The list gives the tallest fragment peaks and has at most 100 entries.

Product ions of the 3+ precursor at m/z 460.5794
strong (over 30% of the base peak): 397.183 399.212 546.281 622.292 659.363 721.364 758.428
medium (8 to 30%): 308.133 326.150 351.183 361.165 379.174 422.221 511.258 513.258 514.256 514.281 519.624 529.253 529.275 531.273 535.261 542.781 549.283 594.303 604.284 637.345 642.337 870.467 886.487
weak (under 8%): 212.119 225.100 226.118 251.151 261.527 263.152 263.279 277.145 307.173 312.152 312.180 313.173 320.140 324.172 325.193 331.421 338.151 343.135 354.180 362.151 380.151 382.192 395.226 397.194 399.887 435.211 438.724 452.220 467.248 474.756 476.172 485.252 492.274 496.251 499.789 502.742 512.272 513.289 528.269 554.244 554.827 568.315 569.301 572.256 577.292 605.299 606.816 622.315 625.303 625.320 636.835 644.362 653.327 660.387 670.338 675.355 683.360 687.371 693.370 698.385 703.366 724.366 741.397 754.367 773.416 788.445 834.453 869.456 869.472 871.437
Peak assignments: [(312.180, "y2"), (399.212, "y3"), (546.281, "y4"), (659.363, "y5"), (758.428, "y6"), (886.487, "y7"), (492.274, "y8++"), (225.100, "b2"), (326.150, "b3"), (397.183, "b4"), (622.292, "b6"), (721.364, "b7"), (834.453, "b8"), (528.269, "y4-H2O"), (529.253, "y4-NH3"), (642.337, "y5-NH3"), (741.397, "y6-NH3"), (869.456, "y7-NH3"), (569.301, "y10-H2O++"), (308.133, "b3-H2O"), (379.174, "b4-H2O"), (604.284, "b6-H2O"), (703.366, "b7-H2O"), (594.303, "b11-H2O++"), (693.370, "a7"), (226.118, "int. PQ"), (485.252, "int. LFSH")]
Peptide: SHTAPQVLFSHR
Confidence in the match: 0.99
Matched intensity: 55%
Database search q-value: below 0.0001
Protein match: Actin-related protein 2/3 complex subunit 2 (ARPC2, O15144)
Termini: one end was not made by the enzyme

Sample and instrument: Origin (species): Homo sapiens. The sample: material: cerebral cortex; clinical group: Alzheimer disease; extract: sarkosyl-insoluble fraction. Protease: trypsin. MS/MS acquired on timsTOF Pro.